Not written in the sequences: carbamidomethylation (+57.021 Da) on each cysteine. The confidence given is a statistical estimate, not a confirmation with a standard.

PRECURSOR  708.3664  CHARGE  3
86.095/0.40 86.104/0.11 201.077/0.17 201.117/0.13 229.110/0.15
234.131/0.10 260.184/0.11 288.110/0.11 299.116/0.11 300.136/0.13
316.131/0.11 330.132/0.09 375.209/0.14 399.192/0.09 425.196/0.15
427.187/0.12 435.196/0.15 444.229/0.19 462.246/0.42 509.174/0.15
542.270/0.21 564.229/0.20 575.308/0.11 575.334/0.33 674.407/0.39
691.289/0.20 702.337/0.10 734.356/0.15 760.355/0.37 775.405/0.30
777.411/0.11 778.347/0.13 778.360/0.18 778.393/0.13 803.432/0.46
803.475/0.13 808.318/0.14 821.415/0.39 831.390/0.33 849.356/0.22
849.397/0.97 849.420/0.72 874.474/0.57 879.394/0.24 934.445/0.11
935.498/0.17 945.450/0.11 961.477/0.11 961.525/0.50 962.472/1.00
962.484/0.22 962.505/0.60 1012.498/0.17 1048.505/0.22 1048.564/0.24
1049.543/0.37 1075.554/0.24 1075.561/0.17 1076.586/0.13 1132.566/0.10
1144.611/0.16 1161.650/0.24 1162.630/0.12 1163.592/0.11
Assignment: RYDELTALLSSAEVISDIK - 99%
Molecular formula: C93H155N23O33; Theoretical neutral mass: 2122.1158 Da; Precursor error: -18.1 ppm; Bonds covered: 9 of 18; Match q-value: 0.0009; Observed mass: 2122.077 Da; Stretches of unproven order: R1-D3, E4-T6, A12-E13, I15-K19
Fragment assignments:
ion	m/z
immonium L/I	86.095
b3	435.196
y5	575.334
y6	674.407
b6-18	760.355
b6	778.360
a7	821.415
b7-18	831.390
b7	849.420
y8	874.474
b8-17	945.450
y9	961.525
b8	962.505
y10	1048.564
b9	1075.561
b10-18	1144.611
y11	1161.650
b10	1162.630

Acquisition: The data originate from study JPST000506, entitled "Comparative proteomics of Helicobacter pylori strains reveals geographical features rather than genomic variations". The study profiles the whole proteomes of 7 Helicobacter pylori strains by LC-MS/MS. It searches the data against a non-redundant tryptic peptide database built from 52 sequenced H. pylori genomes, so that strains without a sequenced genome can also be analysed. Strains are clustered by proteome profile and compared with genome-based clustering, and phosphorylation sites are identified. The sample: organism: Helicobacter pylori. Enzymatic digestion was performed using trypsin.